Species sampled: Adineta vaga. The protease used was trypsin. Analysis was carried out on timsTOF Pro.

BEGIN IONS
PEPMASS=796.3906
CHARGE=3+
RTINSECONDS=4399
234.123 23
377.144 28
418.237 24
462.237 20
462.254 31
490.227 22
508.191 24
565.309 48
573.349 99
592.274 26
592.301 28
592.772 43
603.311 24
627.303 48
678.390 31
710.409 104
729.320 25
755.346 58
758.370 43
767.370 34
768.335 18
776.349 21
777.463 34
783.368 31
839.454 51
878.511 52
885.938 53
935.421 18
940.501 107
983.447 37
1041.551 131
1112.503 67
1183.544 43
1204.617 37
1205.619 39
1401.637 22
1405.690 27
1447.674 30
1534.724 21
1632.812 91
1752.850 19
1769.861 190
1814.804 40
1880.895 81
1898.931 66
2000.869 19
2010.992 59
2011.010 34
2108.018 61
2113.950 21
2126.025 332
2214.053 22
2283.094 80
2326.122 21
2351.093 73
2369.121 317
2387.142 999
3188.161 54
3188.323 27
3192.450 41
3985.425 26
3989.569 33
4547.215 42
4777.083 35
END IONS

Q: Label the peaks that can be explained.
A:
a2 234.123
b3 377.144
y7-NH3++ 462.237
b4 490.227
y4 573.349
b10++ 592.274
y5 710.409
b6 755.346
y12-H2O++ 758.370
y12++ 767.370
y6 839.454
y7 940.501
b8 983.447
y8 1041.551
b9 1112.503
b10 1183.544
y9 1204.617
y9 isotope 1205.619
b12 1447.674
y13 1632.812
y14-NH3 1752.850
y14 1769.861
b15 1814.804
y15-NH3 1880.895
b16 2000.869
y16 2011.010
y17-H2O 2108.018
b17 2113.950
y17 2126.025
precursor 2387.142

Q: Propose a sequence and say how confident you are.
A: NFDLQHVEEAYTTEHWIVR
Confidence in the match: 99%

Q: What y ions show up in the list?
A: y4, y5, y6, y7, y8, y9, y12, y13, y14, y16 and y17.